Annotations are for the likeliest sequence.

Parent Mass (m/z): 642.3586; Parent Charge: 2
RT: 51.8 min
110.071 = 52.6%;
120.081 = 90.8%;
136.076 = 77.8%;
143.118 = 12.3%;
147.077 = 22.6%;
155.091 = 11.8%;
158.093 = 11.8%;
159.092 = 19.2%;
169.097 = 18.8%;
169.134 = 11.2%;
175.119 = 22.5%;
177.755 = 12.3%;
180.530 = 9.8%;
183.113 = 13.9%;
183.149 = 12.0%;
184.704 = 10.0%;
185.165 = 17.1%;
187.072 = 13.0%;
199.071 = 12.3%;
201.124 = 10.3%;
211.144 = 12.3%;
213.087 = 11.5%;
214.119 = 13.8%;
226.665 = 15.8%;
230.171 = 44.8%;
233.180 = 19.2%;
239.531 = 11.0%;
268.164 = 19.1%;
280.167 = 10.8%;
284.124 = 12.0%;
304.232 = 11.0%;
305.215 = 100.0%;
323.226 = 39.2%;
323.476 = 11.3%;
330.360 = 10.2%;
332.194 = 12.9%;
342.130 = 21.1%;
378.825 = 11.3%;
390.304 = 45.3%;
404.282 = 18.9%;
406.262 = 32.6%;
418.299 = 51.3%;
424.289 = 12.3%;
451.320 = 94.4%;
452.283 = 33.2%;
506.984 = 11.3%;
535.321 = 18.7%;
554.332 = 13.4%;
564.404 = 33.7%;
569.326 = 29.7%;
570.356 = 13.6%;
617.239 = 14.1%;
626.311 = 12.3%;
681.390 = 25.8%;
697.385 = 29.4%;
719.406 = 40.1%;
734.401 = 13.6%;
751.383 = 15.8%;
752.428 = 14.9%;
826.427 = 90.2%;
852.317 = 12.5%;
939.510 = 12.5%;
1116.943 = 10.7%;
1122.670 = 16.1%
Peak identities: 305.215 is cleaved tag | 826.427 is b4 | 136.076 is imm Y | 406.262 is b1 | 569.326 is b2 | 697.385 is b3 | 214.119 is y2-H2O | 939.510 is b5
Proposed peptides: {"(tmtpro)-TYQELLVN": "fairly high"}
Calculated mass: 1282.7094 Da
Error: -5.2 ppm
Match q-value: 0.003
Species: Homo sapiens
Observed mass: 1282.703 Da
Specificity: one end was not made by the enzyme
Residues whose order the peaks leave open: L6-N8

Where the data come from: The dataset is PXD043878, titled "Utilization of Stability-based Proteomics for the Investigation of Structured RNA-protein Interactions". Sample species: Homo sapiens. Recorded for this sample: strain: LNCaP; material: nuclear lysate. The peptides come from proteins digested with trypsin. Spectra were recorded on Orbitrap Exploris 480 using HCD fragmentation.